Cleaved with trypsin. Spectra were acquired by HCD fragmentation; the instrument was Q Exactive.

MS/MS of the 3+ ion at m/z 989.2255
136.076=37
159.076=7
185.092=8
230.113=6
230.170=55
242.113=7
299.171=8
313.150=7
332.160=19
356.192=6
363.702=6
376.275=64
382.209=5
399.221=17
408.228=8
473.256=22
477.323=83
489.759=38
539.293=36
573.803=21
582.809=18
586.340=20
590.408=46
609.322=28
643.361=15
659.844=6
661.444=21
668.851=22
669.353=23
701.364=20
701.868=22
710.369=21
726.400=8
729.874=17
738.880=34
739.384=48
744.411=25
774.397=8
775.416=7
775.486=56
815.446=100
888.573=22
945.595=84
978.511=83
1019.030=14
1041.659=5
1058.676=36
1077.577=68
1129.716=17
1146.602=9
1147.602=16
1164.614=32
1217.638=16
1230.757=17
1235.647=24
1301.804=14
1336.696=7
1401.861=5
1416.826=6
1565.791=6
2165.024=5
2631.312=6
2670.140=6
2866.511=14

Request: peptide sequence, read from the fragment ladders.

At charge 3+, a precursor m/z of 989.2255 gives a neutral mass of 2964.655 Da.

y fragments, read from the C-terminus, starting with one water and one proton (19.018):
y1 376.275: +357.257 = K(+229.16)
y2 477.323: +101.048 = T
y3 590.408: +113.085 = L/I
y4 661.444: +71.036 = A
y5 775.486: +114.042 = N
y6 888.573: +113.087 = L/I
y7 945.595: +57.022 = G
y8 1058.676: +113.081 = L/I
y9 1129.716: +71.040 = A
y10 1230.757: +101.041 = T
y11 1301.804: +71.047 = A
Remainder from the last y ion to MH+: 1663.86 = a gap, left open

b-ion series, N-terminus onward, starting at 1.007 (a proton):
b2 473.256: +472.249 = possibly D + Q, or E + N, or G + W, after taking off the terminal +229.16
b3 586.340: +113.084 = L/I
b4 643.361: +57.021 = G
b5 744.411: +101.050 = T
b6 815.446: +71.035 = A
b7 978.511: +163.065 = Y
b8 1077.577: +99.066 = V
b9 1164.614: +87.037 = S
b10 1235.647: +71.033 = A
b11 1336.696: +101.049 = T
b? 1565.791: +229.095 = possibly Q + T

Between the cleavages of b 1565.791 and y 1301.804, by the precursor mass: 99.07 = V

Combined: {472.249}LGTAYVSAT{229.095}VATALGLNALTK[TMT6plex]. These steps give only the mass of each gap. Leu and Ile weigh the same, so both are written L.

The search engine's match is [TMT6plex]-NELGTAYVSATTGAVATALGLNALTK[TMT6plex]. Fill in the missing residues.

[TMT6plex]-NE accounts for the 472.249 gap (calc. 472.248).
TGA accounts for the 229.095 gap (calc. 229.106).
Peptide mass: 2964.654 Da (calculated).

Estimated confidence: very strong
Annotation:
136.076 → immonium Y
159.076 → int. GT
230.113 → int. GTA
230.170 → whole tag
299.171 → int. LNA
356.192 → int. GLNA
376.275 → y1
473.256 → b2
477.323 → y2
586.340 → b3
590.408 → y3
643.361 → b4
661.444 → y4
726.400 → b5-H2O
744.411 → b5
775.486 → y5
815.446 → b6
888.573 → y6
945.595 → y7
978.511 → b7
1041.659 → y8-NH3
1058.676 → y8
1077.577 → b8
1129.716 → y9
1146.602 → b9-H2O
1164.614 → b9
1217.638 → b10-H2O
1230.757 → y10
1235.647 → b10
1301.804 → y11
1336.696 → b11
1565.791 → b14